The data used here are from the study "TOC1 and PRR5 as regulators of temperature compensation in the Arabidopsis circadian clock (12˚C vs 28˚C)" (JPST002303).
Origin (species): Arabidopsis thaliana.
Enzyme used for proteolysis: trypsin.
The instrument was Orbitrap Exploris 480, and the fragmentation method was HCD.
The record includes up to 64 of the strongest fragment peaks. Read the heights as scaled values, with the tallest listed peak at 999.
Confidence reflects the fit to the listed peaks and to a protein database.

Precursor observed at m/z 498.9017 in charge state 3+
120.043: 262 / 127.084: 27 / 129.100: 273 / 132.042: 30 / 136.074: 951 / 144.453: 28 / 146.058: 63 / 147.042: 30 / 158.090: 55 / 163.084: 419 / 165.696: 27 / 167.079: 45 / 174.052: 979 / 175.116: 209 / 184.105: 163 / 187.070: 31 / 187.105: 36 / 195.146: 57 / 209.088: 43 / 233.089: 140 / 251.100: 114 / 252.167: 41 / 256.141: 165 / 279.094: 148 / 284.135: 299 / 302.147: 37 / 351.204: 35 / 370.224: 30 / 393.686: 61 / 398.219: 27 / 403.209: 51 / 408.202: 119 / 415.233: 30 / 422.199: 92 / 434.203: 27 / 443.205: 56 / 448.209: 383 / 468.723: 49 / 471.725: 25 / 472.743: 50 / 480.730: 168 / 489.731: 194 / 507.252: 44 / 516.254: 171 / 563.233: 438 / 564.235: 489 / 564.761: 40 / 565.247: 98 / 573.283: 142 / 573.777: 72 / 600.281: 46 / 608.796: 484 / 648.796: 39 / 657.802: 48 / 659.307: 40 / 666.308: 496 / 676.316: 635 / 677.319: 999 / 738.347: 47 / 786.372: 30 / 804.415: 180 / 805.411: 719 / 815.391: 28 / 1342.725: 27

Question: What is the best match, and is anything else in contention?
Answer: YDANSGGEREIQR, 0.99

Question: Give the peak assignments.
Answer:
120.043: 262 n/a / 127.084: 27 n/a / 129.100: 273 n/a / 132.042: 30 n/a / 136.074: 951 Imm-Y / 144.453: 28 n/a / 146.058: 63 n/a / 147.042: 30 n/a / 158.090: 55 y1-NH3 / 163.084: 419 n/a / 165.696: 27 n/a / 167.079: 45 n/a / 174.052: 979 n/a / 175.116: 209 y1 / 184.105: 163 n/a / 187.070: 31 n/a / 187.105: 36 n/a / 195.146: 57 n/a / 209.088: 43 n/a / 233.089: 140 n/a / 251.100: 114 a2 / 252.167: 41 n/a / 256.141: 165 n/a / 279.094: 148 b2 / 284.135: 299 n/a / 302.147: 37 n/a / 351.204: 35 y5(2+) / 370.224: 30 n/a / 393.686: 61 n/a / 398.219: 27 n/a / 403.209: 51 n/a / 408.202: 119 n/a / 415.233: 30 n/a / 422.199: 92 n/a / 434.203: 27 n/a / 443.205: 56 n/a / 448.209: 383 n/a / 468.723: 49 n/a / 471.725: 25 n/a / 472.743: 50 y8(2+) / 480.730: 168 n/a / 489.731: 194 n/a / 507.252: 44 y9-H2O(2+) / 516.254: 171 y9(2+) / 563.233: 438 n/a / 564.235: 489 n/a / 564.761: 40 y10-NH3(2+) / 565.247: 98 n/a / 573.283: 142 y10(2+) / 573.777: 72 n/a / 600.281: 46 y11-NH3(2+) / 608.796: 484 y11(2+) / 648.796: 39 n/a / 657.802: 48 y12-NH3(2+) / 659.307: 40 n/a / 666.308: 496 y12(2+) / 676.316: 635 n/a / 677.319: 999 n/a / 738.347: 47 n/a / 786.372: 30 n/a / 804.415: 180 n/a / 805.411: 719 n/a / 815.391: 28 n/a / 1342.725: 27 n/a

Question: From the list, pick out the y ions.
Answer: y1, y5, y8, y9, y10, y11 and y12.